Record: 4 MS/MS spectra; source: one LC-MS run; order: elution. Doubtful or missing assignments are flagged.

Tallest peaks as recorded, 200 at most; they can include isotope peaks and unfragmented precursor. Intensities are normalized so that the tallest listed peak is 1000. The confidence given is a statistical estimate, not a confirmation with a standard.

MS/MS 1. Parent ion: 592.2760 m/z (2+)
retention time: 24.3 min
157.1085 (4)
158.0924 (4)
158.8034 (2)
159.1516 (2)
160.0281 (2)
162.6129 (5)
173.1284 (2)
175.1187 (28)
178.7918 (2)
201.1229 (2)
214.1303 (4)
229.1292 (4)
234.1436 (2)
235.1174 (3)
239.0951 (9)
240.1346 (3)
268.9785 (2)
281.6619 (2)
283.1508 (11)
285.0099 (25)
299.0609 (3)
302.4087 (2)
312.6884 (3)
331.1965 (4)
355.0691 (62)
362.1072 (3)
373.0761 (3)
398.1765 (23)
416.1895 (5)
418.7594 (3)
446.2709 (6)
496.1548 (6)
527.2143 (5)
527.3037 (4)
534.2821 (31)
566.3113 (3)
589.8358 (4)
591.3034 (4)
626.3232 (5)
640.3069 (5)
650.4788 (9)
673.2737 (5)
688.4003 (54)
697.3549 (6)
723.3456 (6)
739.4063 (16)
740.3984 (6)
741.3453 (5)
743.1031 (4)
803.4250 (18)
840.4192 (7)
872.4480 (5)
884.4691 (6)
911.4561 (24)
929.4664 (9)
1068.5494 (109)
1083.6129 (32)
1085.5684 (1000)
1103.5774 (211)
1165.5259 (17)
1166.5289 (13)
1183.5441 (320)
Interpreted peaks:
175.1187 → y1 +R
446.2709 → y4 +TVA
688.4003 → y6 +EL
803.4250 → y7 +D
214.1303 → b2 +RG
496.1548 → b4 +S(ph)D
157.1085 → y1-H2O
158.0924 → y1-NH3
229.1292 → y2-NH3
872.4480 → y8-H3PO4
929.4664 → y9-H3PO4
283.1508 → b3-H3PO4
398.1765 → b4-H3PO4
527.2143 → b5-H3PO4
640.3069 → b6-H3PO4
741.3453 → b7-H3PO4
840.4192 → b8-H3PO4
911.4561 → b9-H3PO4
1183.5441 → prec
Putative peptide: RGS(ph)DELTVAR, probability 90%

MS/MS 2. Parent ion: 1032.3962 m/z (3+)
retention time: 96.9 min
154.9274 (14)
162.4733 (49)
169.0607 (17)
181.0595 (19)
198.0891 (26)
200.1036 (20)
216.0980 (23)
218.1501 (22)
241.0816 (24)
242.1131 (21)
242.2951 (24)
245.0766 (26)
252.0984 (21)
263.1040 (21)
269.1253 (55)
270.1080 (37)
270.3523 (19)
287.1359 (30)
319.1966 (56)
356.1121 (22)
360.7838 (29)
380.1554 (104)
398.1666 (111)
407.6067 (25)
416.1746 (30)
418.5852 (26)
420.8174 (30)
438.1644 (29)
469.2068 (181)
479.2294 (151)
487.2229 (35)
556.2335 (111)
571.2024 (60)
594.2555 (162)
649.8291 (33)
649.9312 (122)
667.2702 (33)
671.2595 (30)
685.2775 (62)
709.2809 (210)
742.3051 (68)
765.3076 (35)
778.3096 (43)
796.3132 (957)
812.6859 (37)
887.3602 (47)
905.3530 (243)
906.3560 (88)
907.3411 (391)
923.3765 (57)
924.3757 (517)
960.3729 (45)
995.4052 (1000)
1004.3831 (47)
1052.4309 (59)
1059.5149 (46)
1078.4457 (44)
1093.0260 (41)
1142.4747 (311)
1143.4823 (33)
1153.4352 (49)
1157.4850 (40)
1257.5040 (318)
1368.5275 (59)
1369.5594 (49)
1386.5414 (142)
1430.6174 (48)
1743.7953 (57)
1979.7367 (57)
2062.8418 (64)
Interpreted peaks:
218.1501 → y2 +AK
319.1966 → y3 +T
479.2294 → y4 +C(cam)
594.2555 → y5 +D
709.2809 → y6 +D
796.3132 → y7 +S
924.3757 → y8 +Q
995.4052 → y9 +A
1142.4747 → y10 +F
1257.5040 → y11 +D
1386.5414 → y12 +E
416.1746 → b4
487.2229 → b5 +A
923.3765 → b9
1157.4850 → b11 +FS
778.3096 → y7-H2O
907.3411 → y8-NH3
1368.5275 → y12-H2O
1004.3831 → y17-H2O++
169.0607 → b2-H2O
270.1080 → b3-H2O
398.1666 → b4-H2O
469.2068 → b5-H2O
556.2335 → b6-H2O
685.2775 → b7-H2O
742.3051 → b8-H2O
905.3530 → b9-H2O
1052.4309 → b10-H2O
198.0891 → internal SQ-H2O
200.1036 → internal QA
216.0980 → internal SQ
245.0766 → internal ED
263.1040 → internal DF
269.1253 → internal GTQ-H2O
287.1359 → internal GTQ
906.3560 → b9-H2O isotope
1143.4823 → y10 isotope
Putative peptide: EGTQASEGYFSQS(ph)QEEDFAQSDDC(cam)TAK, probability 85%; EGTQASEGYFS(ph)QSQEEDFAQSDDC(cam)TAK, probability 15%

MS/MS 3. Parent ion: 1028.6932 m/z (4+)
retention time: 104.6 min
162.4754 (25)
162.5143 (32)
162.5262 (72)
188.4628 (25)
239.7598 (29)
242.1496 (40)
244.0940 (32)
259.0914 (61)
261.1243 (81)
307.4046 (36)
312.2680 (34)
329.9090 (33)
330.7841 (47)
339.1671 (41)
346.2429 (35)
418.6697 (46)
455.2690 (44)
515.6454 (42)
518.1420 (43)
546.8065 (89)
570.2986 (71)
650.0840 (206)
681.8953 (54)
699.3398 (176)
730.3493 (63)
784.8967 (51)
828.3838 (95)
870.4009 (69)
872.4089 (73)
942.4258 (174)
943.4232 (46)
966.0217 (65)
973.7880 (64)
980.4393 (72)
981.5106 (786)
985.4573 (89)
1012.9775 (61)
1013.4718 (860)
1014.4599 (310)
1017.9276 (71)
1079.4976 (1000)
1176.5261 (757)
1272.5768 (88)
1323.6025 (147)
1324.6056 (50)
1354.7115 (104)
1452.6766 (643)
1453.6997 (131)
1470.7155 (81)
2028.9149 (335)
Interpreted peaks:
1079.4976 → y9
1452.6766 → y12 +PYI
455.2690 → b4
570.2986 → b5 +D
699.3398 → b6 +E
828.3838 → b7 +E
942.4258 → b8 +N
1013.4718 → b9 +A
1176.5261 → b10 +Y
1323.6025 → b11 +F
981.5106 → y9-H3PO4
1354.7115 → y12-H3PO4
1012.9775 → y18-H2O++
244.0940 → internal EN
259.0914 → internal EE
261.1243 → internal PY
943.4232 → b8 isotope
1324.6056 → b11 isotope
Putative peptide: RANLDEENAYFEDDEEESSSTDLPYIPAENS(ph)PTRK, probability 65%; RANLDEENAYFEDDEEESSSTDLPYIPAENSPT(ph)RK, probability 20%

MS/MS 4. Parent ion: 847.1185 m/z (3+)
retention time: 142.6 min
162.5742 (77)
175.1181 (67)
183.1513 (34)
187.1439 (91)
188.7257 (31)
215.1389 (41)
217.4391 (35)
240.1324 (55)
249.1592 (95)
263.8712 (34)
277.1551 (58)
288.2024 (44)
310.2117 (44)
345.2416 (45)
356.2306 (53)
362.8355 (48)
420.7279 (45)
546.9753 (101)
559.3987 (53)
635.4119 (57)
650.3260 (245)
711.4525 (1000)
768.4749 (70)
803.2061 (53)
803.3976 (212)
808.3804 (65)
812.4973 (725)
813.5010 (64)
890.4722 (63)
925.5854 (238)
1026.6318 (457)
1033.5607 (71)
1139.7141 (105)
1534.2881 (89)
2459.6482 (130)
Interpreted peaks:
175.1181 → y1 +R
288.2024 → y2 +L
711.4525 → y7
356.2306 → y7++
812.4973 → y8 +T
925.5854 → y9 +I
1026.6318 → y10 +T
1139.7141 → y11 +L
277.1551 → b2 +YI
249.1592 → a2
187.1439 → internal TI-CO
215.1389 → internal TI
240.1324 → internal PAA
813.5010 → y8 isotope
Putative peptide: YIEKTS(ph)PTGETILTITPAAAILR, probability 60%; YIEKT(ph)SPTGETILTITPAAAILR, probability 10%; YIEKTSPTGET(ph)ILTITPAAAILR, probability 10%; YIEKTSPT(ph)GETILTITPAAAILR, probability 5%

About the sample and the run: Origin (species): Carassius carassius. Brain tissue lysed, acetone-precipitated, reduced, alkylated and trypsin-digested; phosphopeptides enriched on TiO2; nano-LC C18 50 cm, 180 min gradient; Q Exactive data-dependent top-10 HCD, label-free quantitation. Sample details: material: brain; extract: phosphopeptides (TiO2 enrichment). Proteins were cut into peptides with trypsin. Data acquired on Q Exactive.